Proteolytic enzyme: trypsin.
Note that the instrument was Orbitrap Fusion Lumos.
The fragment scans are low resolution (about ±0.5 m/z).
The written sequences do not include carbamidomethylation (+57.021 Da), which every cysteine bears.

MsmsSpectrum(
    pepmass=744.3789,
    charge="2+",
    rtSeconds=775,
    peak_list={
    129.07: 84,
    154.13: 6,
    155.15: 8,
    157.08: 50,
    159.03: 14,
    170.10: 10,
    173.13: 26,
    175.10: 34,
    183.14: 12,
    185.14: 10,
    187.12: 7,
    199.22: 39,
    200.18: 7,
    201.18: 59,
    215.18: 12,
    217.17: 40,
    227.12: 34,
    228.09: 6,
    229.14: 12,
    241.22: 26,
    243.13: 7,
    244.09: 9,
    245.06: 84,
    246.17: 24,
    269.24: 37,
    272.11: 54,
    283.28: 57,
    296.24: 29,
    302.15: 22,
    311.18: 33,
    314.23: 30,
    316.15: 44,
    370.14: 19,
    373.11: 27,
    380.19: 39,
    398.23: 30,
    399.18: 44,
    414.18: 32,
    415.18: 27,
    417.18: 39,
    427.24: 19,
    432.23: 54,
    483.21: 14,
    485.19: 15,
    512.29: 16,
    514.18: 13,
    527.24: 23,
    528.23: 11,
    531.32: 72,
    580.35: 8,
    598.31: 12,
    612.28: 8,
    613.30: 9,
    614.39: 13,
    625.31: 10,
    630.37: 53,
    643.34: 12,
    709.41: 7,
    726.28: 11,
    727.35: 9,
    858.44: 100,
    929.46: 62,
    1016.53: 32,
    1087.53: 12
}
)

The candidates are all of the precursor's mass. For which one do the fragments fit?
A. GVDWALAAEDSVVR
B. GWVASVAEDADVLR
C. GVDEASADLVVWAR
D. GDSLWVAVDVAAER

Pick C, GVDEASADLVVWAR. Tally of matched b and y ions: 4 for A, 3 for B, 11 for C and 6 for D.

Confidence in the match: 99%
Annotation:
129.07 → a2
157.08 → b2
159.03 → imm(W)
175.10 → y1
229.14 → y2-NH3
244.09 → a3
246.17 → y2
272.11 → b3
373.11 → a4
414.18 → y3-H2O
432.23 → y3
514.18 → y4-NH3
531.32 → y4
613.30 → y5-NH3
630.37 → y5
858.44 → y7
929.46 → y8
1016.53 → y9
1087.53 → y10